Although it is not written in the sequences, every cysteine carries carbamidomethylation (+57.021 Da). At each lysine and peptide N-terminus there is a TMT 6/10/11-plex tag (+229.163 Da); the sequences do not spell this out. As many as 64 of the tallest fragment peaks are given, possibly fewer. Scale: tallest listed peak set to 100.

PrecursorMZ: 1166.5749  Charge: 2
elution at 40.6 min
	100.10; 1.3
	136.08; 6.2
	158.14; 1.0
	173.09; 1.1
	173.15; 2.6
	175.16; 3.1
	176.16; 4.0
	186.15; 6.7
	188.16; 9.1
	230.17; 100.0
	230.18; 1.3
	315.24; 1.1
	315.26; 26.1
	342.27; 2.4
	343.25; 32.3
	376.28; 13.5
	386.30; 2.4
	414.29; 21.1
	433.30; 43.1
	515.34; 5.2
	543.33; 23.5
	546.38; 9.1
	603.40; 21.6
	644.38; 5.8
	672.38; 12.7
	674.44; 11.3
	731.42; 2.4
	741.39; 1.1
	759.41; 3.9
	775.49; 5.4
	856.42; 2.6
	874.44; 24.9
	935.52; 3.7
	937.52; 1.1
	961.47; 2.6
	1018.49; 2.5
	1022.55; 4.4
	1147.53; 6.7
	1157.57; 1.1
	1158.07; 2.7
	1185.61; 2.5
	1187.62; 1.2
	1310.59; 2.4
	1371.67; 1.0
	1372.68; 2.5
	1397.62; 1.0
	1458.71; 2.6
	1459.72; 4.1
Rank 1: IAEESDSGEYSCTAGIGK (0.99)
Modifications: only the fixed ones | Calculated monoisotopic mass: 2331.1306 Da | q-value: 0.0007 | Protein match: Platelet endothelial cell adhesion molecule (Pecam1, Q08481) | Neutral mass: 2331.135 Da
Fragment annotation:
	100.10; 1.3 <unknown>
	136.08; 6.2 <imm(Y)>
	158.14; 1.0 <unknown>
	173.09; 1.1 <int TA>
	173.15; 2.6 <unknown>
	175.16; 3.1 <unknown>
	176.16; 4.0 <unknown>
	186.15; 6.7 <unknown>
	188.16; 9.1 <unknown>
	230.17; 100.0 <tag ion>
	230.18; 1.3 <unknown>
	315.24; 1.1 <unknown>
	315.26; 26.1 <a1>
	342.27; 2.4 <unknown>
	343.25; 32.3 <b1>
	376.28; 13.5 <y1>
	386.30; 2.4 <a2>
	414.29; 21.1 <b2>
	433.30; 43.1 <y2>
	515.34; 5.2 <a3>
	543.33; 23.5 <b3>
	546.38; 9.1 <y3>
	603.40; 21.6 <y4>
	644.38; 5.8 <a4>
	672.38; 12.7 <b4>
	674.44; 11.3 <y5>
	731.42; 2.4 <a5>
	741.39; 1.1 <b5-H2O>
	759.41; 3.9 <b5>
	775.49; 5.4 <y6>
	856.42; 2.6 <b6-H2O>
	874.44; 24.9 <b6>
	935.52; 3.7 <y7>
	937.52; 1.1 <unknown>
	961.47; 2.6 <b7>
	1018.49; 2.5 <b8>
	1022.55; 4.4 <y8>
	1147.53; 6.7 <b9>
	1157.57; 1.1 <precursor-H2O++>
	1158.07; 2.7 <precursor-NH3++>
	1185.61; 2.5 <y9>
	1187.62; 1.2 <unknown>
	1310.59; 2.4 <b10>
	1371.67; 1.0 <y11>
	1372.68; 2.5 <unknown>
	1397.62; 1.0 <b11>
	1458.71; 2.6 <y12>
	1459.72; 4.1 <y12 isotope>

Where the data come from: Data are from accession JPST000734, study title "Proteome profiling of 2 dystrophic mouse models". Sample origin: Mus musculus. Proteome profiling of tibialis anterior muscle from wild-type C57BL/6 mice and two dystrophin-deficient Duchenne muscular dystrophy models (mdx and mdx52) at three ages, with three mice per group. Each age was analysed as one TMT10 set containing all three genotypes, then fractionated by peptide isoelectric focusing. Experimental condition: strain: C57BL/6 background; material: tibialis anterior muscle; health: mixed: healthy and Duchenne muscular dystrophy models; multiplexed genotypes: wild type, mdx, mdx52 (3 mice each); fraction: IEF fraction 17. Digested with trypsin. Instrument: Q Exactive (fragmentation by HCD).